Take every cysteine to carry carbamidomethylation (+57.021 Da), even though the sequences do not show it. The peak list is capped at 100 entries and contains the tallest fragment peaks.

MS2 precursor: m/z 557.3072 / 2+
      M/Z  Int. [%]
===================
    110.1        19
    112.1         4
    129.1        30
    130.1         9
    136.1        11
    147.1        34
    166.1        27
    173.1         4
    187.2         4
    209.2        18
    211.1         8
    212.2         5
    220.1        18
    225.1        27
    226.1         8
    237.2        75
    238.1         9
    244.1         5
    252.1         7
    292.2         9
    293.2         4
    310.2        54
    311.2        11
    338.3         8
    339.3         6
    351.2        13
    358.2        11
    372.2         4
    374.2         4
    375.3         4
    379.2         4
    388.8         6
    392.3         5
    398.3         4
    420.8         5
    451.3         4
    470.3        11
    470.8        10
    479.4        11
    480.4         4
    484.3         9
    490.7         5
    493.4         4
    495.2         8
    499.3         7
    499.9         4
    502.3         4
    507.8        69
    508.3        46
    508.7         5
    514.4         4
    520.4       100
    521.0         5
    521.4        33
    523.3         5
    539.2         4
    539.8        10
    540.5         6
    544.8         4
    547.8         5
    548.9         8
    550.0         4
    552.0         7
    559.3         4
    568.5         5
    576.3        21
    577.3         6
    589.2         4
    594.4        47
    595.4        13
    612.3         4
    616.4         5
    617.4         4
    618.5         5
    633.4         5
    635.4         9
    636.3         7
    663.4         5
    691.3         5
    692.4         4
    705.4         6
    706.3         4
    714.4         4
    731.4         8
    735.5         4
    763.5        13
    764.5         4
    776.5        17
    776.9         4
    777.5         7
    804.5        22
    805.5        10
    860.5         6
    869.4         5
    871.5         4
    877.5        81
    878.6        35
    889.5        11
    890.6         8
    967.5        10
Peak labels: 147.1 -> y1 | 310.2 -> y2 | 520.4 -> y4 | 635.4 -> y5 | 763.5 -> y6 | 877.5 -> y7 | 507.8 -> y8(2+) | 237.2 -> b2 | 351.2 -> b3 | 479.4 -> b4 | 594.4 -> b5 | 691.3 -> b6 | 804.5 -> b7 | 967.5 -> b8 | 484.3 -> b8(2+) | 129.1 -> y1-H2O | 292.2 -> y2-H2O | 860.5 -> y7-NH3 | 220.1 -> b2-NH3 | 576.3 -> b5-H2O | 209.2 -> a2 | 451.3 -> a4 | 663.4 -> a6 | 776.5 -> a7 | 110.1 -> immonium H | 136.1 -> immonium Y | 480.4 -> b4 isotope | 595.4 -> b5 isotope | 764.5 -> y6 isotope | 805.5 -> b7 isotope | 878.6 -> y7 isotope
Possible identities:
- VHNKDPIYK, probability 99%
Formula: C51H80N14O14
Theoretical neutral mass: 1112.5978 Da
Precursor error: +1.8 ppm
Share of listed intensity explained: 60%
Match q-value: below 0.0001
From protein: Inositol-phosphate phosphatase (Nmar_0268, A9A336)
Location: 146-154
Species: Nitrosopumilus maritimus
Neutral mass: 1112.600 Da
Residues the ladder does not order: none

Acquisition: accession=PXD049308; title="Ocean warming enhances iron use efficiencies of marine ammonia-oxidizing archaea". Species of origin: Nitrosopumilus maritimus SCM1. Sample details: strain: SCM1; material: whole cells; medium: trace metal clean medium with 1 mM ammonia. Protease: trypsin. The measurements were made on Orbitrap Fusion. Fragment m/z values are accurate only to about 0.5.